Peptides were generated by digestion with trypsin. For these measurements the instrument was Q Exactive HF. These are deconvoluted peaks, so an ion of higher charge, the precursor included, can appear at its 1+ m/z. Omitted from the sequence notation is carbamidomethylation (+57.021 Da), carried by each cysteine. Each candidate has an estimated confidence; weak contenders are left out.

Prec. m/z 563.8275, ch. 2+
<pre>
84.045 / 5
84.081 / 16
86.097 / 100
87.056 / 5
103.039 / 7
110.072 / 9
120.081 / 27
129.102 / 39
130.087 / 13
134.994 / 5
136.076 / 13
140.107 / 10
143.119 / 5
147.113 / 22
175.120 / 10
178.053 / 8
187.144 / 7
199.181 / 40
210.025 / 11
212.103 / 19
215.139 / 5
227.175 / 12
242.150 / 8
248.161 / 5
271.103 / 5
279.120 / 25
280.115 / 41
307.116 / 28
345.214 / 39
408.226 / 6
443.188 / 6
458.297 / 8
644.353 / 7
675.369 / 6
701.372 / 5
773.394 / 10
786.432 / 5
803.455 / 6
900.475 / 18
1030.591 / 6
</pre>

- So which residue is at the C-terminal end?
  Lysine, K.

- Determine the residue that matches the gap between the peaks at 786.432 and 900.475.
  Measured gap 114.043 versus residue mass 114.043: a match to asparagine (N).

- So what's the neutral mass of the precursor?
  The calculation (m/z − 1.00728) × 2 returns 1125.640 Da.

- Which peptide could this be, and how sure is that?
  ILNNDVLPTK - high

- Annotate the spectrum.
  * 84.08 = imm K-NH3
* 86.10 = imm L/I
* 87.06 = imm N
* 129.10 = y1-H2O
* 130.09 = y1-NH3
* 147.11 = y1
* 199.18 = a2
* 227.18 = b2
* 248.16 = y2
* 345.21 = y3
* 443.19 = NNDV internal
* 458.30 = y4
* 786.43 = y7
* 900.48 = y8